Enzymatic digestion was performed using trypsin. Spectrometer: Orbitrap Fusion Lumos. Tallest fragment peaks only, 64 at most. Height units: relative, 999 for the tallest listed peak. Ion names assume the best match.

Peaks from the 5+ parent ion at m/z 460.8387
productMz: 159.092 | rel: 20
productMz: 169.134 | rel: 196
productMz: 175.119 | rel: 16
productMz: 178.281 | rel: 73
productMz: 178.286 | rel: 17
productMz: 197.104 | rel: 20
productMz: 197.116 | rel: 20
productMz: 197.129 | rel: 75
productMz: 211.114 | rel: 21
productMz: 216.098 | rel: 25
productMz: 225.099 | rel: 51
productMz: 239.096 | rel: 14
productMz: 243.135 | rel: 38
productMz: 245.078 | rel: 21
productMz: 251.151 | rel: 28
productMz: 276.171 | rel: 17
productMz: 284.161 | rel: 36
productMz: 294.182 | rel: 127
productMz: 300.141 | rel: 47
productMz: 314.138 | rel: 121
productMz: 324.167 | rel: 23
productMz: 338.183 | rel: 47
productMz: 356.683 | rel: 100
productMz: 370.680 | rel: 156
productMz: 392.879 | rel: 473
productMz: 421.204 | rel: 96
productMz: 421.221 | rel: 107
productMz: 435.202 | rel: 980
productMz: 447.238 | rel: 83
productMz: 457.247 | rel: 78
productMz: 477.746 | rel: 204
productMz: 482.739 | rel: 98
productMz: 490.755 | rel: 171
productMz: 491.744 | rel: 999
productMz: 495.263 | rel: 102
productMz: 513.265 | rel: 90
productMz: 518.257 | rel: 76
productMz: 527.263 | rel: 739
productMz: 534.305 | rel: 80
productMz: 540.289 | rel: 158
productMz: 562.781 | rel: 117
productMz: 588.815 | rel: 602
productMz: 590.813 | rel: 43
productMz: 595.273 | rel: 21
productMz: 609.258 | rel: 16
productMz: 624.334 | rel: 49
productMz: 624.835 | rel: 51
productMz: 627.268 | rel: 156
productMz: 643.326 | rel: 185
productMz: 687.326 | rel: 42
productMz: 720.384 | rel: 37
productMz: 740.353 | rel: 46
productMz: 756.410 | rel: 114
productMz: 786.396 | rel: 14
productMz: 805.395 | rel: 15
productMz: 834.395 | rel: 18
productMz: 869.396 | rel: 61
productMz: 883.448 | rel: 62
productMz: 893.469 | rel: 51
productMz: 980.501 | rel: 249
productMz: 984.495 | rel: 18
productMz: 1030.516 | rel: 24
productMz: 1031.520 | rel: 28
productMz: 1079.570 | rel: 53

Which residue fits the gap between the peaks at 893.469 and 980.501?
Between the peaks lies a gap of 87.032, matching serine (S), for which the residue mass is 87.032.

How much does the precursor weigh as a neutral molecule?
Neutral mass: 2299.157 Da; formula: (m/z − 1.00728) × 5.

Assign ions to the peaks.
- 294.182: y2 +FK
- 457.247: y3 +Y
- 643.326: y4 +W
- 756.410: y5 +I
- 893.469: y6 +H
- 447.238: y6 2+
- 980.501: y7 +S
- 490.755: y7 2+
- 1079.570: y8 +V
- 540.289: y8 2+
- 588.815: y9 2+ +P
- 392.879: y9 3+
- 624.334: y10 2+ +A
- 627.268: b5
- 314.138: b5 2+
- 740.353: b6 +I
- 370.680: b6 2+
- 869.396: b7 +E
- 435.202: b7 2+
- 491.744: b8 2+ +L
- 527.263: b9 2+ +A
- 562.781: b10 2+ +A
- 276.171: y2-H2O
- 609.258: b5-H2O
- 805.395: b7-CH4SO
- 482.739: b8-H2O 2+
- 518.257: b9-H2O 2+
- 169.134: int(PV-CO)
- 197.104: int(SH-CO)
- 197.129: int(PV)
- 225.099: int(SH)
- 243.135: int(IE)
- 251.151: int(HI)
- 284.161: int(PVS)
- 324.167: int(VSH)
- 338.183: int(SHI)
- 421.221: int(PVSH)
- 534.305: int(PVSHI)
- 720.384: int(PVSHIW)
- 159.092: W immonium
- 624.835: y10 2+ 13C

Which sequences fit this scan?
ERM[Oxidation]GHIELAAPVSHIWYFK, probability 99%

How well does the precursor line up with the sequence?
That is an error of 0.0 ppm, since the calculated m/z is 460.8387.

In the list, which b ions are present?
b5, b6, b7, b8, b9 and b10.

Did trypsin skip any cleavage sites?
1 altogether: after R2.